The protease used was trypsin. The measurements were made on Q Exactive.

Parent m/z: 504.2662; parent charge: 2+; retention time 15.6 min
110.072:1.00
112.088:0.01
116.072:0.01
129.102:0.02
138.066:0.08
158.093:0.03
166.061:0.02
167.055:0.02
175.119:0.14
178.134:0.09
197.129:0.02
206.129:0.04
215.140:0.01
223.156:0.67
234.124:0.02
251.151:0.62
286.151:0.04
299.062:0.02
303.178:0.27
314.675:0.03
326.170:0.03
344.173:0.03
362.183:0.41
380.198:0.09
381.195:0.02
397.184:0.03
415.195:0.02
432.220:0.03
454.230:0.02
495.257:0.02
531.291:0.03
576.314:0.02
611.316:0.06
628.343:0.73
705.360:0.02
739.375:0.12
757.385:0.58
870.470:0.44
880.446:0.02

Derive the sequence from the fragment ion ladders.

Charge 2+ and m/z 504.2662 put the neutral mass of the precursor at 1006.518 Da.

y ladder from the C-terminus, baseline water + proton = 19.018:
y1 175.119: +156.101 = R
y2 303.178: +128.059 = Q
y3 432.220: +129.042 = E
y4 531.291: +99.071 = V
y5 628.343: +97.052 = P
y6 757.385: +129.042 = E
y7 870.470: +113.085 = L/I
End of the y ladder to MH+: 137.06 = H

b series, read from the N-terminus, beginning at a proton (1.007):
b2 251.151: +250.144 = possibly H + L/I
b3 380.198: +129.047 = E
b5 576.314: +196.116 = possibly P + V
b6 705.360: +129.046 = E
Difference between MH+ less water and the last b ion: 284.15 = possibly Q + R

It matches HLEPVEQR, which is 1006.520 Da by calculation. Note that the steps do not separate L from I.

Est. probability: 0.99
Peaks accounted for:
m/z 110.072: immonium H
m/z 628.343: y5
m/z 223.156: a2
m/z 251.151: b2
m/z 757.385: y6
m/z 870.470: y7
m/z 362.183: b3-H2O
m/z 303.178: y2
m/z 175.119: y1
m/z 739.375: y6-H2O
m/z 380.198: b3
m/z 611.316: y5-NH3
m/z 286.151: y2-NH3
m/z 158.093: y1-NH3
m/z 432.220: y3
m/z 314.675: y5++
m/z 531.291: y4
m/z 326.170: EPV internal
m/z 454.230: PVEQ internal
m/z 197.129: PV internal
m/z 576.314: b5
m/z 705.360: b6
m/z 415.195: y3-NH3
m/z 112.088: immonium R-NH3